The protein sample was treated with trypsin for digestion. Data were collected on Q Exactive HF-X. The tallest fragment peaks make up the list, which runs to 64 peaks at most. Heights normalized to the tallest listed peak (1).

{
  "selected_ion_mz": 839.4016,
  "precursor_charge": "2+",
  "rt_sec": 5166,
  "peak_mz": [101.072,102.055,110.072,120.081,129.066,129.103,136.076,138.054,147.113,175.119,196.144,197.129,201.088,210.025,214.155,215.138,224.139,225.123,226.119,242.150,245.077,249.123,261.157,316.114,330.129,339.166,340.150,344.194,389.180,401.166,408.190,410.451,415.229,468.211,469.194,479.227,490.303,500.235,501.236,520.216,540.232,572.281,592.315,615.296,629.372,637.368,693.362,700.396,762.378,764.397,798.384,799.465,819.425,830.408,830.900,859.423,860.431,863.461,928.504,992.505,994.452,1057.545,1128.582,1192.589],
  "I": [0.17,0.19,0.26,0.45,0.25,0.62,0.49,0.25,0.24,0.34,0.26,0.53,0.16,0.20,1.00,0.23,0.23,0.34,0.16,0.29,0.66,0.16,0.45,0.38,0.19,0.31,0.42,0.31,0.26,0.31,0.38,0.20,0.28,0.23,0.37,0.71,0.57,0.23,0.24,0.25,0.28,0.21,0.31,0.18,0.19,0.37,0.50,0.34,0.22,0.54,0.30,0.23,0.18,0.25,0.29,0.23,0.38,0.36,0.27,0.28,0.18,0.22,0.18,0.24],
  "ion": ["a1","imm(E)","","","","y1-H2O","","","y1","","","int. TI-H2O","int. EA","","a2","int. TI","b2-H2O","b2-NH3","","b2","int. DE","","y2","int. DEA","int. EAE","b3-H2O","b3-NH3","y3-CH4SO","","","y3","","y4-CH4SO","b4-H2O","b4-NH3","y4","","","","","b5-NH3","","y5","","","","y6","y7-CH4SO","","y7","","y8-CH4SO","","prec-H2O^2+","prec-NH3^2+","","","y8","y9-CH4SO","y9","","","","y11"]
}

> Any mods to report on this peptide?
Yes. To report: oxidation on M13.

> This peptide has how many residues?
Peptide length = 15 residues.

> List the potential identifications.
QIDEAEEVATIAM(ox)NK
Conf.: confident, 99%